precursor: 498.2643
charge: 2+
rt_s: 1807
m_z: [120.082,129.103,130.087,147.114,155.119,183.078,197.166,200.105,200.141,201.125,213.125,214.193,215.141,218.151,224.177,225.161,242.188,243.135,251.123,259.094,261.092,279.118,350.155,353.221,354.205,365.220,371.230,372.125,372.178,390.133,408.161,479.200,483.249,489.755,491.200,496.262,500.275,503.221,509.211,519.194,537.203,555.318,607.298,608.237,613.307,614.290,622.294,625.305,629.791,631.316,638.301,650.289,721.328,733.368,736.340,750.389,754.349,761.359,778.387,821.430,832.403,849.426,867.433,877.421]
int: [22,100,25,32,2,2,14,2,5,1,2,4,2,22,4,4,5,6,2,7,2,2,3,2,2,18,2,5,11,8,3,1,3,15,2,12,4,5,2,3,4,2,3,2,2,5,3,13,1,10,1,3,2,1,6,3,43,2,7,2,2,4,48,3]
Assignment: KLEEMFAK (prob. 99%)
Modified residues: none
Chemical formula: C45H74N10O13S
Calculated monoisotopic mass: 994.5158 Da
Precursor mass error: -1.7 ppm
Explained intensity: 91%
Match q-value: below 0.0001
Observed mass: 994.514 Da
Explained peaks:
- y1, 147.114
- y2, 218.151
- y3, 365.220
- y4, 496.262
- y5, 625.305
- y6, 754.349
- y7, 867.433
- b2, 242.188
- b3, 371.230
- b4, 500.275
- b5, 631.316
- b6, 778.387
- b7, 849.426
- y1-18, 129.103
- y1-17, 130.087
- y2-18, 200.141
- y2-17, 201.125
- y5-18, 607.298
- y6-18, 736.340
- b2-18, 224.177
- b2-17, 225.161
- b3-18, 353.221
- b3-17, 354.205
- b4-17, 483.249
- b5-18, 613.307
- b5-17, 614.290
- b6-17, 761.359
- b7-17, 832.403
- a2, 214.193
- a6, 750.389
- a7, 821.430
- p-17(2+), 489.755
- int LE-28, 215.141
- int LE, 243.135
- int MF-28, 251.123
- int EE, 259.094
- int EM, 261.092
- int MF, 279.118
- int MFA, 350.155
- int EEM-18, 372.125
- int LEE, 372.178
- int EEM, 390.133
- int EMF, 408.161
- int EMFA, 479.200
- int LEEM, 503.221
- int EEMF, 537.203
- imm F, 120.082

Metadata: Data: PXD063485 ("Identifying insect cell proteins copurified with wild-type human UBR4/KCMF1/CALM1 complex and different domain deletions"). Derived from Trichoplusia ni. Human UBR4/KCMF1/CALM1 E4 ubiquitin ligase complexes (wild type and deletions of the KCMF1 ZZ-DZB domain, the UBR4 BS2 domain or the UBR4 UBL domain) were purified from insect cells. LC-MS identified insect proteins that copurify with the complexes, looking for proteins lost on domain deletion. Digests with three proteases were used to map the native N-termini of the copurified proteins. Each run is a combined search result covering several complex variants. Sample details: strain: High Five cells; material: purified recombinant human UBR4/KCMF1/CALM1 complex with copurified insect proteins; extract: HisTrap affinity and size-exclusion purification. For digestion, trypsin was used. The fragmentation method was HCD, and the measurements were made on Orbitrap Exploris 480.